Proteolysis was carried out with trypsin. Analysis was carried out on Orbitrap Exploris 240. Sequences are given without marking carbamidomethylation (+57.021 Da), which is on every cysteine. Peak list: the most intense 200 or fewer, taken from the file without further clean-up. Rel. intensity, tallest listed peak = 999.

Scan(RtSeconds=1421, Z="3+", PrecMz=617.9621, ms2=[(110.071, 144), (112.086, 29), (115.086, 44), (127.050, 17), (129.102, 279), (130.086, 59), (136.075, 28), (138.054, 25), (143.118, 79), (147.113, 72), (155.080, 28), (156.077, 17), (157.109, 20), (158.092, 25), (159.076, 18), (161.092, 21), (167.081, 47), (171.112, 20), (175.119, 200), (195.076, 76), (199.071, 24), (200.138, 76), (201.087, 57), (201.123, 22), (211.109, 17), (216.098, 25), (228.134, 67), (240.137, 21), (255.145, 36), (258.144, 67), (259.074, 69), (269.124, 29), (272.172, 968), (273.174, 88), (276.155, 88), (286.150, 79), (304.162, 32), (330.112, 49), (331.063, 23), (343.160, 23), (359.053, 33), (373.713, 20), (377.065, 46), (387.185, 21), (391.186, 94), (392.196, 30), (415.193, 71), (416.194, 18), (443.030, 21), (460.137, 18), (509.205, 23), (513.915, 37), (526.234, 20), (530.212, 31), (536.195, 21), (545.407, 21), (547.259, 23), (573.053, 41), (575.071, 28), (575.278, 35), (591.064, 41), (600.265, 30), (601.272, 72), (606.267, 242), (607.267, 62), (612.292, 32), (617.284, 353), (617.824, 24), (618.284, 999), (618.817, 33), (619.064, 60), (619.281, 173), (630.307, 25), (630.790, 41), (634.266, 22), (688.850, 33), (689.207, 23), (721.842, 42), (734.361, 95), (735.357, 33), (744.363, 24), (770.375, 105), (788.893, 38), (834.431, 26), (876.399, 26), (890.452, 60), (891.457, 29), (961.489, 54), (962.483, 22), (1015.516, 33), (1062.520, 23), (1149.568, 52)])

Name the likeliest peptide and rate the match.
QM(+15.99)AEVQSTAGVKPSCSR (prob. 99%)

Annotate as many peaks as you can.
imm R-NH3 112.086, y1-H2O 157.109, y1-NH3 158.092, y1 175.119, int(AGV) 228.134, b2-NH3 259.074, b3-NH3 330.112, y16^3 575.278, y5 606.267, y5 M+1 607.267, p-NH3^3 612.292, y12-H2O^2 630.307, y13^2 688.850, y6 734.361, y14-H2O^2 744.363, y15^2 788.893, y8 890.452, y8 M+1 891.457, y9 961.489, y11 1149.568